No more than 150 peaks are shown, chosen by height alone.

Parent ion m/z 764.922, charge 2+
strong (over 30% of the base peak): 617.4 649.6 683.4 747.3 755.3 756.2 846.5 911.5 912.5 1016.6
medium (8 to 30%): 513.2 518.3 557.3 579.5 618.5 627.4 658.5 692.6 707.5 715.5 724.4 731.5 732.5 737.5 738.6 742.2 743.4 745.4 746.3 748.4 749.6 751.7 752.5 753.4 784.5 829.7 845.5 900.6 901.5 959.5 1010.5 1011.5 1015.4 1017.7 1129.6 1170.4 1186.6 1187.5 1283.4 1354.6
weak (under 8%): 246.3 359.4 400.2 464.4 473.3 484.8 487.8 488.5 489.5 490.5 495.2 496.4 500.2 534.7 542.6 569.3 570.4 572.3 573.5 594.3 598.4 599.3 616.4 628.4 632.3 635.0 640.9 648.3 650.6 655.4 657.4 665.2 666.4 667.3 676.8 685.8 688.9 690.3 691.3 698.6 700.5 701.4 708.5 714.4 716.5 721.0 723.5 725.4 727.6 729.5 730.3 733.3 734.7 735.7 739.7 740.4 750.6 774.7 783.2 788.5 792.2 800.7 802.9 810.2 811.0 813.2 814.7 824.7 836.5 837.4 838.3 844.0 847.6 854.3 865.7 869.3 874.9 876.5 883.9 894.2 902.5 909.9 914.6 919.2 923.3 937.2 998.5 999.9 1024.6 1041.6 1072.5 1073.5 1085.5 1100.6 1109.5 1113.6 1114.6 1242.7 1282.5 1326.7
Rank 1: ASQLIGITQEELAR
Match probability: 99%
Modified residues: none | Molecular formula: C65H113N19O23 | Calculated monoisotopic mass: 1527.8257 Da | Explained intensity: 27% | Backbone bonds with an ion: 10 of 13 | Precursor neutral mass: 1527.829 Da | Order taken from the database: A1-Q3, E11-L12
Interpreted peaks: 1016.6 y9, 846.5 y7, 617.4 y5, 683.4 b7, 513.2 b5, 745.4 y6, 1129.6 y10, 959.5 y8, 1354.6 b13, 618.5 y5 isotope, 784.5 b8, 1017.7 y9 isotope, 570.4 b6, 246.3 y2, 495.2 b5-H2O, 599.3 y5-H2O, 1242.7 y11, 400.2 b4, 1041.6 b10, 1024.6 b10-NH3, 847.6 y7 isotope

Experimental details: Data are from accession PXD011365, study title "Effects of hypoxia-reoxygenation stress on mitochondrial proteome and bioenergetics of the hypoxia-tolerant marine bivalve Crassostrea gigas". The sample under study is from Magallana gigas. Recorded for this sample: material: gill mitochondria. Proteins were proteolysed with trypsin. For these spectra the fragmentation method was CID. Expect fragment mass errors of up to 0.5 m/z.